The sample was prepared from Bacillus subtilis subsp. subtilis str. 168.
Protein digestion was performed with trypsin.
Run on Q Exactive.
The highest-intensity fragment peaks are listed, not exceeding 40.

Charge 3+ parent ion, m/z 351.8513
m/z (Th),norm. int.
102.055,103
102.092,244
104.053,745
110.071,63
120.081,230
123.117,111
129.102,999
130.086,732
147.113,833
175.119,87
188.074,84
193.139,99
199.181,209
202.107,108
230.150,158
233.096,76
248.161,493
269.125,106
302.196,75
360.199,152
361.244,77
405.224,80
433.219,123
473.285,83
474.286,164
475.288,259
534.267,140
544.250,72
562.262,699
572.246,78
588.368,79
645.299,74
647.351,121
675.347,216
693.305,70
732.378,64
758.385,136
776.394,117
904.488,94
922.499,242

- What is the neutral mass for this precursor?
  It is 1052.532 Da, since (m/z − 1.00728) × 3 gives that value.

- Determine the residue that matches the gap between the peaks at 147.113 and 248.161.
  The separation is 101.048, consistent with threonine (T) at residue mass 101.048.

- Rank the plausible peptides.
    MERFEITK 99%

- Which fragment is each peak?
  Imm-E at 102.055 | Imm-M at 104.053 | Imm-F at 120.081 | y1-H2O at 129.102 | y1-NH3 at 130.086 | y1 at 147.113 | y2-H2O at 230.150 | a2 at 233.096 | y2 at 248.161 | y3 at 361.244 | internal ERF at 433.219 | internal ERFE at 562.262 | b5 at 693.305 | y7-H2O at 904.488 | y7 at 922.499

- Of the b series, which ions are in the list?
  b5.